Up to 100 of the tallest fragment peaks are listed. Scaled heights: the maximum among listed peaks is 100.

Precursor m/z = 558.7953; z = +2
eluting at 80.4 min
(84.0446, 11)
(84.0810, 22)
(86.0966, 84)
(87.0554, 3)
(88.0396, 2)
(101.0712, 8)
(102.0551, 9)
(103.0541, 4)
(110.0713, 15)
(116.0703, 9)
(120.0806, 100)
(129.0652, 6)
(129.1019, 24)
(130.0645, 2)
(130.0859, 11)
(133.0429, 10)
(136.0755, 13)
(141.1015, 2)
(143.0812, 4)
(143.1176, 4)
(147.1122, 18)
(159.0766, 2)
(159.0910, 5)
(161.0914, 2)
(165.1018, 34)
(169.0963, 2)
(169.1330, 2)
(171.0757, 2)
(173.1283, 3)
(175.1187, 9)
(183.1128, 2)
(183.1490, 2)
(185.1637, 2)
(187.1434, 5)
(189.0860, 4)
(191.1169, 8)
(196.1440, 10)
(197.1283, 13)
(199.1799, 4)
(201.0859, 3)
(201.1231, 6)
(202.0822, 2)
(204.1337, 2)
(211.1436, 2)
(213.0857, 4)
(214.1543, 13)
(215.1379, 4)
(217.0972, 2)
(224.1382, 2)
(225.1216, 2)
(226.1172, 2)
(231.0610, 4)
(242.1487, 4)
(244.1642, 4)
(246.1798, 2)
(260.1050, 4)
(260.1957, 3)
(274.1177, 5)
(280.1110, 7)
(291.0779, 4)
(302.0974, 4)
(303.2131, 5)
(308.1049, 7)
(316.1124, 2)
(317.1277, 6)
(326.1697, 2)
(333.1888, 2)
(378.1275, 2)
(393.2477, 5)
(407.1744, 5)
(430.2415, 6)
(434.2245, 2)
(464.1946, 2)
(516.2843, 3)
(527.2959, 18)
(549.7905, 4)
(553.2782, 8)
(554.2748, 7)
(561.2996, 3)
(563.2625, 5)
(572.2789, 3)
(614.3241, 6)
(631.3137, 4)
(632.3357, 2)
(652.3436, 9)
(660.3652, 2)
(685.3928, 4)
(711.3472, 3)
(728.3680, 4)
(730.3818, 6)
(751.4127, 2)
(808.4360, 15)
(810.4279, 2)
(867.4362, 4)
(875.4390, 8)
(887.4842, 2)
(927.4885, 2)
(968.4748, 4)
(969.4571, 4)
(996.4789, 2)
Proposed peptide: QIFNSPPWK (confident)
PTMs: none | Precursor error: -0.3 ppm | Bond coverage: 7 of 8 | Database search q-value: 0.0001 | Species: Mytilus edulis | Neutral mass: 1115.576 Da
Annotated peaks:
120.0806: F immonium
86.0966: L/I immonium
129.1019: y_1-18
84.0810: K-17 immonium
147.1122: y_1
527.2959: y_4
214.1543: a_2
84.0446: Q-17 immonium
130.0859: y_1-17
875.4390: y_7
101.0712: a_1
614.3241: y_5
430.2415: y_3
159.0910: W immonium
549.7905: prec-18^2+
242.1487: b_2
728.3680: y_6
87.0554: N immonium
572.2789: b_5-18
711.3472: y_6-17
224.1382: b_2-18
225.1216: b_2-17
333.1888: y_2
202.0822: int(NS)

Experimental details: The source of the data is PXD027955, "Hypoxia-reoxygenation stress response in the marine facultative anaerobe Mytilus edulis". The sample was sourced from Mytilus edulis. Recorded for this sample: material: digestive gland mitochondria; extract: phosphoprotein enrichment; treatment: hypoxia-reoxygenation (10 min anoxia, 15 min reoxygenation). Digestion of the proteins employed trypsin. The mass spectrometer used for acquisition was Q Exactive.